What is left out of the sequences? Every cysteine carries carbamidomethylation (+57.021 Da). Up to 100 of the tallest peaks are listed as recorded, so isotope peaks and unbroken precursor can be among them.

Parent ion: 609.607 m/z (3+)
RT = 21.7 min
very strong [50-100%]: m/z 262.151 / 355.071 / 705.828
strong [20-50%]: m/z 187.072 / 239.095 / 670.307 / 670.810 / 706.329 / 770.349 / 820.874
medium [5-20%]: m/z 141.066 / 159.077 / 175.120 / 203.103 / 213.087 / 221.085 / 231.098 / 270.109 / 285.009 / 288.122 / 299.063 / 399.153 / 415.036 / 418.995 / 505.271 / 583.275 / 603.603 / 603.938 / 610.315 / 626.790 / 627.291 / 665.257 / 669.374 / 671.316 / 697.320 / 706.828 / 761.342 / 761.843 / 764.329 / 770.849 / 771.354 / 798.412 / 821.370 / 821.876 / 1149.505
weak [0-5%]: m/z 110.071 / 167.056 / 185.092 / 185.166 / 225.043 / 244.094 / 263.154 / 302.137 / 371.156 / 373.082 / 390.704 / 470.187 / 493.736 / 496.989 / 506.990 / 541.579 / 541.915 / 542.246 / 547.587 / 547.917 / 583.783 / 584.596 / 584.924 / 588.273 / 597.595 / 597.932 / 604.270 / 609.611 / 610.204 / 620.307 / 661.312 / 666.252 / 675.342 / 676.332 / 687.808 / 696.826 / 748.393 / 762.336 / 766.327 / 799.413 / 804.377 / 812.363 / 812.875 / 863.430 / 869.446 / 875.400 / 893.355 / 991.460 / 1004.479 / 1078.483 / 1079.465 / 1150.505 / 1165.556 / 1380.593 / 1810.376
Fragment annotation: 175.120: y1 | 262.151: y2 | 505.271: y4 | 620.307: y5 | 748.393: y6 | 863.430: y7 | 1165.556: y10 | 583.275: y10(2+) | 626.790: y11(2+) | 670.307: y12(2+) | 705.828: y13(2+) | 770.349: y14(2+) | 820.874: y15(2+) | 547.587: y15(3+) | 187.072: b2 | 288.122: b3 | 302.137: y5-17(2+) | 661.312: y12-18(2+) | 696.826: y13-18(2+) | 697.320: y13-17(2+) | 761.342: y14-18(2+) | 812.363: y15-17(2+) | 270.109: b3-18 | 399.153: b4-18 | 470.187: b5-18 | 159.077: a2 | 603.603: parent-18(3+) | 603.938: parent-17(3+) | 203.103: internal ET-28 | 213.087: internal ET-18 | 231.098: internal ET | 244.094: internal QD | 263.154: y2 iso1 | 547.917: y15(3+) iso1 | 604.270: parent-17(3+) iso1 | 627.291: y11(2+) iso1 | 670.810: y12(2+) iso1 | 671.316: y12(2+) iso2 | 706.329: y13(2+) iso1 | 706.828: y13(2+) iso2 | 761.843: y14-18(2+) iso1 | 770.849: y14(2+) iso1 | 771.354: y14(2+) iso2 | 821.370: y15(2+) iso1 | 821.876: y15(2+) iso2
Peptide matches: {"GETEASSSSQDKDKDSR": 0.99}
Formula: C69H115N23O35
Monoisotopic mass: 1825.7926 Da
Cleavages seen: 12 of 16
Taxon: Homo sapiens
Measured neutral mass: 1825.799 Da
Residues the ladder does not order: G1-E2, S8-Q10, K14-D15

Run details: Taxonomy: Homo sapiens. For these spectra the fragmentation method was HCD.